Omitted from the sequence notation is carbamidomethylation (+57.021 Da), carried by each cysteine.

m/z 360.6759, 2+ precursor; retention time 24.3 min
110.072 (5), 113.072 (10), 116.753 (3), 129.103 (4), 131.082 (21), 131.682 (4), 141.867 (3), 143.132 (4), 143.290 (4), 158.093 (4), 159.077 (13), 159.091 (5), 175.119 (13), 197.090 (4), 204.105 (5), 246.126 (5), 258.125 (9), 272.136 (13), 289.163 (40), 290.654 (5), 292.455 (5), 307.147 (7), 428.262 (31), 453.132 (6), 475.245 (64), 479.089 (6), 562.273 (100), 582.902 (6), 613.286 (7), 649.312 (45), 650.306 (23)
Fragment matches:
- 175.12: y1
- 289.16: y2
- 475.25: y3
- 562.27: y4
- 649.31: y5
- 159.08: b2
- 158.09: y1-NH3
- 272.14: y2-NH3
- 131.08: a2
- 159.09: immonium W
Best candidate: ASSWNR
Assignment confidence: 99%
Not ruled out: none
Molecular formula: C30H45N11O10
Theoretical neutral mass: 719.3351 Da
Share of listed intensity explained: 67%
Protein match: Neuronal-specific septin-3 (SEPTIN3, Q9UH03)
Species: Homo sapiens
Precursor neutral mass: 719.337 Da
Stretches of unproven order: none

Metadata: The sample derives from Homo sapiens. Peptides were generated by digestion with trypsin. Ions fragmented via HCD.